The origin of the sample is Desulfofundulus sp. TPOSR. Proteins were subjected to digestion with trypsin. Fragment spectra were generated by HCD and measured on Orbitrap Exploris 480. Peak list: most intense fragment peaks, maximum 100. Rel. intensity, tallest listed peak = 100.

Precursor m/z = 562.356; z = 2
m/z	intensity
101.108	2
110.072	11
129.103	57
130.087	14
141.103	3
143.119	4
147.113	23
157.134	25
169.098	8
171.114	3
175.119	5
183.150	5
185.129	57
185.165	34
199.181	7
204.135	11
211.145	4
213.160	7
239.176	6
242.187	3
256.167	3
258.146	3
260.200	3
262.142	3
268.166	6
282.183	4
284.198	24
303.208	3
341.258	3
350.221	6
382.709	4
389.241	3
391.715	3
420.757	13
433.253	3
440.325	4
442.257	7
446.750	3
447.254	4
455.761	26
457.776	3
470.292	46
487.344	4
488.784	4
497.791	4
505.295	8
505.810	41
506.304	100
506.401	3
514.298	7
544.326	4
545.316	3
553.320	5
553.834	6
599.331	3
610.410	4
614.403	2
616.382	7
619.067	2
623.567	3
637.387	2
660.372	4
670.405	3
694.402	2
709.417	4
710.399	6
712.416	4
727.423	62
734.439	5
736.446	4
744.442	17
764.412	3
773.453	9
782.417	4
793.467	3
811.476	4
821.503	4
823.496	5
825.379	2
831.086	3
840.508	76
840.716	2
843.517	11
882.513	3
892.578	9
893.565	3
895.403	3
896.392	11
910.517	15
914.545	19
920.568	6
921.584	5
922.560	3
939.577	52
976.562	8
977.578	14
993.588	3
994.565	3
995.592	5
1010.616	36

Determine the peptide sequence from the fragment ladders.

The 2+ precursor ion, m/z 562.356, has neutral mass 1122.697 Da.

y ions read from the C-terminal end; the starting point is water plus a proton (19.018):
y1 147.113: +128.095 = K
y2 204.135: +57.022 = G
y3 303.208: +99.073 = V
y5 514.298: +211.090 = a gap that could be N + P
y6 670.405: +156.107 = R
y7 727.423: +57.018 = G
y8 840.508: +113.085 = L/I
y9 939.577: +99.069 = V
y10 1010.616: +71.039 = A
MH+ - last y ion: 113.09 = L/I

The b-ion series, read from the N-terminus, with a start of 1.007 (one proton):
b2 185.129: +184.122 = a gap that could be A + L/I
b3 284.198: +99.069 = V
b(n) 610.410: +326.212 = a gap (residues unknown)
b(n) 821.503: +211.093 = a gap that could be N + P
b(n) 920.568: +99.065 = V
Last b ion to whole peptide (MH+, less water): 185.13 = a gap that could be G + K

From these steps alone: LAVLGR[211.093 Da]VGK. L stands for leucine or isoleucine, which have the same mass.

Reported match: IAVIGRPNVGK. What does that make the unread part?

PN weighs 211.096, for the gap of 211.093.
Total: 1122.687 Da calculated, 1122.697 Da from the precursor.

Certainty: 0.99
Peak labels: 147.113 y1, 204.135 y2, 303.208 y3, 514.298 y5, 670.405 y6, 727.423 y7, 840.508 y8, 420.757 y8++, 939.577 y9, 470.292 y9++, 1010.616 y10, 505.810 y10++, 185.129 b2, 284.198 b3, 610.410 b6, 821.503 b8, 920.568 b9, 129.103 y1-H2O, 130.087 y1-NH3, 710.399 y7-NH3, 922.560 y9-NH3, 993.588 y10-NH3, 157.134 a2, 892.578 a9, 553.834 prec-NH3++, 143.119 int. AV-CO, 171.114 int. AV, 185.165 int. VI-CO, 213.160 int. VI, 101.108 immonium K